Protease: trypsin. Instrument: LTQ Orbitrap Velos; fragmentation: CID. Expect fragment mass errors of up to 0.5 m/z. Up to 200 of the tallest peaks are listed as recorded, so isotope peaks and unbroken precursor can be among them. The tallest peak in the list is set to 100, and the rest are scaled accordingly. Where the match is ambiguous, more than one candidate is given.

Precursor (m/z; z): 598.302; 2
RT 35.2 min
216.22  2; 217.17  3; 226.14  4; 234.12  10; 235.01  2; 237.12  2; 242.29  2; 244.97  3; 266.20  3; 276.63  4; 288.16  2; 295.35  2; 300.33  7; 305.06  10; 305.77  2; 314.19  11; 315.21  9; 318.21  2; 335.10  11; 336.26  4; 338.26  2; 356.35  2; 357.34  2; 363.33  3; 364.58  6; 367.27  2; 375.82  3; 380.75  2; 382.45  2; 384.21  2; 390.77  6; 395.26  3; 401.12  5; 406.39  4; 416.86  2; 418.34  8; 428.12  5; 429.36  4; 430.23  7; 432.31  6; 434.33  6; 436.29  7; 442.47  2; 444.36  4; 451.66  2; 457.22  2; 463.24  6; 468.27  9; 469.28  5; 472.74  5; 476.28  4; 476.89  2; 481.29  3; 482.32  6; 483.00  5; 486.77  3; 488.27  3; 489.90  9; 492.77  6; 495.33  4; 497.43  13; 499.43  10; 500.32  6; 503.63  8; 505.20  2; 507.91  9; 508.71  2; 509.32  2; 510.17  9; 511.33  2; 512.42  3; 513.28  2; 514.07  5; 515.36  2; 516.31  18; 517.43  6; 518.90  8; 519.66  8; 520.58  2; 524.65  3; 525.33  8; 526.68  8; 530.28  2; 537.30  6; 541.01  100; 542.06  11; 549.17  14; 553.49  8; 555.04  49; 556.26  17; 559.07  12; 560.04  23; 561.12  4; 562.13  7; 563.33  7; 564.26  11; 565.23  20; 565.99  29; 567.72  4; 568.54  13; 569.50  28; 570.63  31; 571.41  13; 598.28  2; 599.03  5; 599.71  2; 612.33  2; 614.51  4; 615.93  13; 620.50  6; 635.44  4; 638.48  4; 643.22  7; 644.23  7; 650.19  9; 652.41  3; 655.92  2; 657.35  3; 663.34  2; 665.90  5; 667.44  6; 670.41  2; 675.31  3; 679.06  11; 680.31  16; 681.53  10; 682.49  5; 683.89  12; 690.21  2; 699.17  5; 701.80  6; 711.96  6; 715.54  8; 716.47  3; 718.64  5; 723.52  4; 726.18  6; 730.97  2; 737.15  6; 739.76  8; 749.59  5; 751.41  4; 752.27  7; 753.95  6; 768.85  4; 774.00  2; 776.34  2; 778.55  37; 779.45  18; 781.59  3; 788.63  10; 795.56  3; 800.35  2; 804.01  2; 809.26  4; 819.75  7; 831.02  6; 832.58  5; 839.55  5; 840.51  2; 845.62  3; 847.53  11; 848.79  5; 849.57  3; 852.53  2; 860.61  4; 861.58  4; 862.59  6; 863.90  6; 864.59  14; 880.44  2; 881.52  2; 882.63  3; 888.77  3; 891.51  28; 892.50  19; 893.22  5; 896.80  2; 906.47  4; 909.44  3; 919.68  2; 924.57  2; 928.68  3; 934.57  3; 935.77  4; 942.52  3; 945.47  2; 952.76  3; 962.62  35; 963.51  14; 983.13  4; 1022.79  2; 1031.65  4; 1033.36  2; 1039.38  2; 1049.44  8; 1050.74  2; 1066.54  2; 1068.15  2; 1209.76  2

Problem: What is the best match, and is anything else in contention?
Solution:
* DREDYVLASK [0.99]

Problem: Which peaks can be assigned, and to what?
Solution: y2 (234.12) | y3 (305.06) | y4 (418.34) | y6 (680.31) | y7 (795.56) | y9++ (541.01) | b4 (516.31) | b6 (778.55) | b7 (891.51) | b8 (962.62) | y5-H2O or b4-NH3 (499.43) | b6 M+1 (779.45) | b7 M+1 (892.50) | b8 M+1 (963.51)

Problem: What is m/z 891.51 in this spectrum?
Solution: What appears at m/z 891.51 is b7, namely the first 7 residues (DREDYVL), charge 1+.

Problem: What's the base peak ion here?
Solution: The peak at m/z 541.01 is y9++: the last 9 residues (REDYVLASK), charge 2+.